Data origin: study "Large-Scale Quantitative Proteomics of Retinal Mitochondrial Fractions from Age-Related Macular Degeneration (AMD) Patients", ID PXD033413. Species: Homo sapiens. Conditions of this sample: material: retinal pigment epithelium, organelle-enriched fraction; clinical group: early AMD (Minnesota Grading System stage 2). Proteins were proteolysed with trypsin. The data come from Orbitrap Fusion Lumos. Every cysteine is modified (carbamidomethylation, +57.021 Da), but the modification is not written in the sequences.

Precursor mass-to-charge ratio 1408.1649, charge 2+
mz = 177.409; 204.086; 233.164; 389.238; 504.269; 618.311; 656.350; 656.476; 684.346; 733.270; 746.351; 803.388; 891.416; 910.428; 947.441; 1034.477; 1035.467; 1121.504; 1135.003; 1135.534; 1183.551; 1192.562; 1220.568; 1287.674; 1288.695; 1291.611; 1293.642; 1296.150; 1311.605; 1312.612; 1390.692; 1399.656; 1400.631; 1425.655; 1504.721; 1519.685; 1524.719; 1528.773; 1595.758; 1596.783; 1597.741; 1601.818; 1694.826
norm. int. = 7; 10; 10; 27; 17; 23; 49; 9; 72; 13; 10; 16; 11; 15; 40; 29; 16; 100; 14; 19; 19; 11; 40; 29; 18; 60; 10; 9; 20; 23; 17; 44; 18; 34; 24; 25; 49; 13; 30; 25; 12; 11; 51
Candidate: LFATNHPECLQNVAVSSGSGQNDLEK (confidence 0.99)
PTMs: only the fixed ones | Cleavages seen: 14 of 25 | Order taken from the database: L1-H6, P7-E8, C9-L10, G18-S19, G20-Q21, L24-K26
Ion assignments: a2 233.16, y3 389.24, y4 504.27, y5 618.31, a6 656.35, b6 684.35, y7 803.39, b8 910.43, y9 947.44, y10 1034.48, y11 1121.50, b10 1183.55, y12 1220.57, y13 1291.61, b11 1311.61, b11 isotope 1312.61, y14 1390.69, parent-NH3++ 1399.66, b12 1425.66, y15 1504.72, b13 1524.72, b14 1595.76, b15 1694.83